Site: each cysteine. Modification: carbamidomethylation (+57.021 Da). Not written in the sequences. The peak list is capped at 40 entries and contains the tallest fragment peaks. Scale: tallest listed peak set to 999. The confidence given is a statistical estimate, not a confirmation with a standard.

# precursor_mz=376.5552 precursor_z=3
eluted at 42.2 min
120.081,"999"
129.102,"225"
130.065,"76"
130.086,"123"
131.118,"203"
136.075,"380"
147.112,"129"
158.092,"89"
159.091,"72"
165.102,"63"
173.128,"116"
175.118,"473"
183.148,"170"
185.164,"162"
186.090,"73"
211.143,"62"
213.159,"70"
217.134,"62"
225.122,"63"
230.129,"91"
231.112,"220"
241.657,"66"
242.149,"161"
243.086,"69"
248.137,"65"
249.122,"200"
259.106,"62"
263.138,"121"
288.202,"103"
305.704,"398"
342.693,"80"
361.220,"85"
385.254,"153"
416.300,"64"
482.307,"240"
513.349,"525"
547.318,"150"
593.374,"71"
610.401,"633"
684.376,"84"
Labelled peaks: 147.112 -> y1 +K; 416.300 -> y3 +LR; 513.349 -> y4 +P; 610.401 -> y5 +P; 305.704 -> y5++; 242.149 -> b2 +LQ; 129.102 -> y1-H2O; 130.086 -> y1-NH3; 593.374 -> y5-NH3; 225.122 -> b2-NH3; 361.220 -> a3; 183.148 -> int PL-CO; 211.143 -> int PL; 120.081 -> F immonium
Hits:
1. LQFEPPLRK [0.99]
Chemical formula: C53H86N14O13
Precursor error: -5.4 ppm
Matched intensity: 51%
Bonds covered: 5 of 8
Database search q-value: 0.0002
Protein's organism: Mus musculus
Precursor neutral mass: 1126.644 Da

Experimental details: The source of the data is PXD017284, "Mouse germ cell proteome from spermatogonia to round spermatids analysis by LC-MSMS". The sample is from Mus musculus. Lysis in urea/thiourea/SDS buffer, DTT reduction, IAM alkylation, trypsin digestion; high-pH reversed-phase fractionation into five fractions; Ultimate 3000 nanoLC with Q Exactive HF data-dependent MS/MS. The sample: material: male germ cells; fraction: fraction 5. Protease: trypsin. Data were collected with HCD fragmentation on Q Exactive HF.